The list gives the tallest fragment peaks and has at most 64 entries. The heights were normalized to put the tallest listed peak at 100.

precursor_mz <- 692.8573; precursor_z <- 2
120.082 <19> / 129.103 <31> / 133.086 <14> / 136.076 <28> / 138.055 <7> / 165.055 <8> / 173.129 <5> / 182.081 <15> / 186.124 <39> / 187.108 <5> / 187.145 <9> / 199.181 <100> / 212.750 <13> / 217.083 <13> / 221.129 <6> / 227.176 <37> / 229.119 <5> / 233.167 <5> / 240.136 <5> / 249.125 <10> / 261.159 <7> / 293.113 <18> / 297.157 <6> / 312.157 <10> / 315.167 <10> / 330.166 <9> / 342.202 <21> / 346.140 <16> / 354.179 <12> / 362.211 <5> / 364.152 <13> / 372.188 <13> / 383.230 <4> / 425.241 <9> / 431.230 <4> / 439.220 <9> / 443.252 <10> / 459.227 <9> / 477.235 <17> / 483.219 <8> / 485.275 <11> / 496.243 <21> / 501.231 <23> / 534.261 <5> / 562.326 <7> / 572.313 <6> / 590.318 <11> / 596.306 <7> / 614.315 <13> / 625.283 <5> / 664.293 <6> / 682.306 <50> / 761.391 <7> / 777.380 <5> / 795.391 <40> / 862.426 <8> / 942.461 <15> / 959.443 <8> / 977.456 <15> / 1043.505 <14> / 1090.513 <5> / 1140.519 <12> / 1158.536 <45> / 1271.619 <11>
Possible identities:
  LLDTFIGEGKEY | 99%
Molecular formula: C64H97N13O21
Calculated mass: 1383.6922 Da
Precursor error: +5.7 ppm
Matched intensity: 75%
Bonds covered: 10 of 11
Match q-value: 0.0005
Protein match: UTP--glucose-1-phosphate uridylyltransferase (UGP2, Q16851)
Position in protein: 235-246
Precursor neutral mass: 1383.700 Da
Ion assignments: 182.081 y_1; 439.220 y_3; 496.243 y_4; 625.283 y_5; 682.306 y_6; 795.391 y_7; 942.461 y_8; 1043.505 y_9; 1158.536 y_10; 1271.619 y_11; 227.176 b_2; 342.202 b_3; 443.252 b_4; 590.318 b_5; 293.113 y_2-H2O; 664.293 y_6-H2O; 777.380 y_7-H2O; 1140.519 y_10-H2O; 425.241 b_4-H2O; 572.313 b_5-H2O; 199.181 a_2; 562.326 a_5; 186.124 int GK; 217.083 int DT; 221.129 int TF-CO; 229.119 int LD; 233.167 int FI-CO; 249.125 int TF; 261.159 int FI; 297.157 int EGK-H2O; 312.157 int LDT-H2O; 315.167 int EGK; 330.166 int LDT; 346.140 int DTF-H2O; 362.211 int TFI; 364.152 int DTF; 372.188 int GEGK; 477.235 int LDTF; 120.082 imm F; 136.076 imm Y

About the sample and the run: Taxon: Homo sapiens. These are peptides measured without any protease digest. Note that the instrument was orbitrap.